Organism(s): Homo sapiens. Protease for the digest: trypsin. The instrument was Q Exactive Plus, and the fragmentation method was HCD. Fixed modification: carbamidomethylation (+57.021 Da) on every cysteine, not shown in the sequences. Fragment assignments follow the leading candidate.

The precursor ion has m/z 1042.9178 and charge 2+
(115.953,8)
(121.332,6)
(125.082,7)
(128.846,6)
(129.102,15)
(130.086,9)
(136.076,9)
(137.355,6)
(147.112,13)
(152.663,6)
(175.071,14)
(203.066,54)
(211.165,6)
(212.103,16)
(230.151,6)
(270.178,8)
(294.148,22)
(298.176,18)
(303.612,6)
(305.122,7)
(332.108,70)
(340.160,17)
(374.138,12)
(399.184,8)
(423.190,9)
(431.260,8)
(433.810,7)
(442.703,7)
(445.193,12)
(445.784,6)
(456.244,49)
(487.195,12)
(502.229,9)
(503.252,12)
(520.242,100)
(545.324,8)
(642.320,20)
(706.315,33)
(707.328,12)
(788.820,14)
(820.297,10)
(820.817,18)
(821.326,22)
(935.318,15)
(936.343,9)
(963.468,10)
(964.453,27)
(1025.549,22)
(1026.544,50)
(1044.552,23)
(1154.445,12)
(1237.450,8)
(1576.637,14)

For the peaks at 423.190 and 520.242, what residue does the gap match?
The gap is 97.052, which matches proline (P), residue mass 97.053.

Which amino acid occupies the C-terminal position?
K = lysine.

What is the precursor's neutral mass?
The neutral mass is 2083.821 Da, from (m/z − 1.00728) × 2.

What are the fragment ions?
147.112  y1
294.148  y2
423.190  y3
520.242  y4
706.315  y5
1154.445  y9
820.817  y13²⁺
203.066  b2
332.108  b3
445.193  b4
129.102  y1-H2O
130.086  y1-NH3
230.151  y2-CH4SO
456.244  y4-CH4SO
502.229  y4-H2O
642.320  y5-CH4SO
1576.637  y13-CH4SO
788.820  y13-CH4SO²⁺
175.071  a2
212.103  internal PN
340.160  internal PNQ
374.138  internal PEM(ox)
487.195  internal PNQM(ox)
821.326  y13²⁺ 13C

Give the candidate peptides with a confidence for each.
SDELPNQM(ox)SMDDWPEM(ox)K
Confidence: 0.98

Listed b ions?
b2, b3 and b4.

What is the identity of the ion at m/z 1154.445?
That's y9 at m/z 1154.445, in other words the last 9 residues (SMDDWPEMK), charge 1+.

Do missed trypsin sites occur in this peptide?
Count: 0.

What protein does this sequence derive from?
Alpha-methylacyl-CoA racemase (AMACR, Q9UHK6), residues 252 to 268.